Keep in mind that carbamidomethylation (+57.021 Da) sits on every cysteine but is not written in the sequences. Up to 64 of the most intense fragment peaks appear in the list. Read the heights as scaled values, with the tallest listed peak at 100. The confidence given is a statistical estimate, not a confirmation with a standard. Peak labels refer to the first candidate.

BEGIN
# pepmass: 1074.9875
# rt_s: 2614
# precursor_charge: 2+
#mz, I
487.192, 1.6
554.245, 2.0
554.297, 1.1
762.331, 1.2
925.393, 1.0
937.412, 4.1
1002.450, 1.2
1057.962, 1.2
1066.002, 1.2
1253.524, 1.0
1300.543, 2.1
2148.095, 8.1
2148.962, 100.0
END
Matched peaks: 554.245 -> y4, 762.331 -> y6, 925.393 -> y7, 1300.543 -> y10
Interpretation: GGTDKLNYNFNYAHYDEK
Certainty: fairly confident
Formula: C96H133N25O32
Calculated mass: 2147.9548 Da
Backbone bonds with an ion: 4 of 17
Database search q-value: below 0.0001
Organism: Flavobacterium johnsoniae
Precursor neutral mass: 2147.960 Da
Order not fixed by the main ion series: G1-Y8, N9-N11, A13-H14, Y15-K18

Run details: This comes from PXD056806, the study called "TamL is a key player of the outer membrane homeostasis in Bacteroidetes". Species sampled: Flavobacterium johnsoniae. Conditions of this sample: medium: CYE medium. Digestion: trypsin. MS used: timsTOF Pro.